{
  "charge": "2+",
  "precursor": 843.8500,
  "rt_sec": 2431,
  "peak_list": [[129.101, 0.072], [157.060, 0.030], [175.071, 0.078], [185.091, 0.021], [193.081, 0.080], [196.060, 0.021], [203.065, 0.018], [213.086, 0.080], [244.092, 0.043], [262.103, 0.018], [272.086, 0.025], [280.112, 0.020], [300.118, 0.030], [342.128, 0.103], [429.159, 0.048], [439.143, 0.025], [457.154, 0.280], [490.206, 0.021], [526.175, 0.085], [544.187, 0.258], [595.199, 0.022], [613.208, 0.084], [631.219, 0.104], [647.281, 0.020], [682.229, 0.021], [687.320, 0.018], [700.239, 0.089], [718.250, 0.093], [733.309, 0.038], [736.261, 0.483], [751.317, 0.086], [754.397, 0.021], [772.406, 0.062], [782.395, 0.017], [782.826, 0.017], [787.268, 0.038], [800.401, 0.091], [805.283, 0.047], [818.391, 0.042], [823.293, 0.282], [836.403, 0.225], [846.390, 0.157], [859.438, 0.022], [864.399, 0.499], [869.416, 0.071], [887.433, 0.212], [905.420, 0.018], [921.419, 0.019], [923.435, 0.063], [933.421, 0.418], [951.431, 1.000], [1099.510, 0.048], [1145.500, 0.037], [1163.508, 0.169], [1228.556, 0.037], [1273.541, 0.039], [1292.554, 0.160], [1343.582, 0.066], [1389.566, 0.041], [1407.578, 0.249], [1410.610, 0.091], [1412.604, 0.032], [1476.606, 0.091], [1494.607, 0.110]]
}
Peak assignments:
* 193.081 = y2
* 280.112 = y3
* 736.261 = y7
* 823.293 = y8
* 1410.610 = y13
* 490.206 = b4
* 751.317 = b6
* 864.399 = b7
* 951.431 = b8
* 1163.508 = b10
* 1292.554 = b11
* 1407.578 = b12
* 1494.607 = b13
* 175.071 = y2-H2O
* 262.103 = y3-H2O
* 718.250 = y7-H2O
* 805.283 = y8-H2O
* 213.086 = b2-CH4SO
* 687.320 = b6-CH4SO
* 733.309 = b6-H2O
* 800.401 = b7-CH4SO
* 846.390 = b7-H2O
* 887.433 = b8-CH4SO
* 933.421 = b8-H2O
* 1099.510 = b10-CH4SO
* 1145.500 = b10-H2O
* 1228.556 = b11-CH4SO
* 1343.582 = b12-CH4SO
* 1389.566 = b12-H2O
* 1476.606 = b13-H2O
* 836.403 = a7
* 923.435 = a8
* 185.091 = int SP
* 203.065 = int DS
* 300.118 = int SPD
* 342.128 = int PDE
* 429.159 = int SPDE
* 457.154 = int PDED
* 544.187 = int PDEDS
* 631.219 = int PDEDSS
Peptide matches: {"EM[+15.9949]GRFNISPDEDSSS": 0.99}
PTMs: oxidation on M2; Theoretical neutral mass: 1685.6839 Da; Precursor mass error: +0.9 ppm; Share of listed intensity explained: 86%; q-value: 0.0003; Protein: Sodium-coupled neutral amino acid symporter 2 (SLC38A2, A2VE31); Position in protein: 5-19; Residues the ladder does not order: E1-M2, G3-R4, F5-N6, P9-D10

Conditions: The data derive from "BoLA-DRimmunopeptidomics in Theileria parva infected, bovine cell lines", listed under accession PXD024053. Sample origin: Bos taurus. Digestion enzyme: none used.